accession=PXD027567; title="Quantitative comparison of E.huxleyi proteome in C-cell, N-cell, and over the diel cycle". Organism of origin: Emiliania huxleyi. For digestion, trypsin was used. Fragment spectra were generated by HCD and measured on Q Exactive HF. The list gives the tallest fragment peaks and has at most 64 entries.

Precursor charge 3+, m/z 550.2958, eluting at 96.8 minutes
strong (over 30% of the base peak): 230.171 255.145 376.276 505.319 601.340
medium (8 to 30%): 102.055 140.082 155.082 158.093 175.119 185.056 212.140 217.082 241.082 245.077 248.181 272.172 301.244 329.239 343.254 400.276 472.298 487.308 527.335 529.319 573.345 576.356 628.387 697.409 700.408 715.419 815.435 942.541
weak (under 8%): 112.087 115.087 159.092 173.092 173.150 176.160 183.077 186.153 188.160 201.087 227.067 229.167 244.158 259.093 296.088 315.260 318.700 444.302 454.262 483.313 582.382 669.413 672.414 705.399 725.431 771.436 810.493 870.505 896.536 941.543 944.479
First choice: [TMT6plex]-IEEVDEEAEK[TMT6plex] [secure, 99%]
Modifications: a TMT 6/10/11-plex tag on the N-terminus and a TMT 6/10/11-plex tag on K10 | Monoisotopic mass: 1647.8609 Da | Cleavages seen: 9 of 9 | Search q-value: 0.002 | Neutral mass: 1647.866 Da
Peak labels: 102.055 (Imm-E), 230.171 (tag ion), 244.158 (y2-H2O^2), 315.260 (a1), 343.254 (b1), 376.276 (y1), 444.302 (a2), 472.298 (b2), 487.308 (y2-H2O), 505.319 (y2), 573.345 (a3), 576.356 (y3), 601.340 (b3), 672.414 (a4), 700.408 (b4), 705.399 (y4), 815.435 (b5), 944.479 (b6)